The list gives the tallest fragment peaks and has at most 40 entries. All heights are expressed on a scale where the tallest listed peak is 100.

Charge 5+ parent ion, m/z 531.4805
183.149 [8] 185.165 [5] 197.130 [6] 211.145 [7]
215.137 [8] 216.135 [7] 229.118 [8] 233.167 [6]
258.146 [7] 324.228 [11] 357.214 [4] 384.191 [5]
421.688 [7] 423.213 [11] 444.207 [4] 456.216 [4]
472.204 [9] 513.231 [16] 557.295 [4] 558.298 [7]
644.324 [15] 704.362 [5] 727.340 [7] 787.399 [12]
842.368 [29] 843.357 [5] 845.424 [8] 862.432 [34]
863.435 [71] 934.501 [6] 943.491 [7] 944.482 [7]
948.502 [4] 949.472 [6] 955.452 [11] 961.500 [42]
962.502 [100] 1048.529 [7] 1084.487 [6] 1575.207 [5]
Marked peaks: y4 at 456.216; y7 +GDV at 727.340; y8 +D at 842.368; y8²⁺ at 421.688; y9 +L at 955.452; y10 +E at 1084.487; b2 +SK at 216.135; b6 at 644.324; b9 +FTG at 949.472; b10 +V at 1048.529; b4-H2O at 384.191; b5-H2O at 513.231; TGV internal at 258.146; PIL internal at 324.228; TGVV internal at 357.214; KGEE internal at 444.207
What it could be:
  SKGEELFTGVVPILVELDGDVN(+0.98)GHK: 80%
  none of these: 20%
Observed mass: 2652.366 Da

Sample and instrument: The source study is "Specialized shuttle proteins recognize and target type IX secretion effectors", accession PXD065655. The sample material stems from Flavobacterium johnsoniae. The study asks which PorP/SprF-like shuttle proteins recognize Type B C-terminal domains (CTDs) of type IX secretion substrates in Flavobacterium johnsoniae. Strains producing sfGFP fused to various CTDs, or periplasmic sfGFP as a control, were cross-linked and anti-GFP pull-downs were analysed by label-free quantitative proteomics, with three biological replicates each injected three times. Enzymatic digestion was performed using trypsin. Mass spectrometer: Q Exactive Plus. Fragment m/z values are singly charged equivalents where a charge could be assigned, and as recorded otherwise.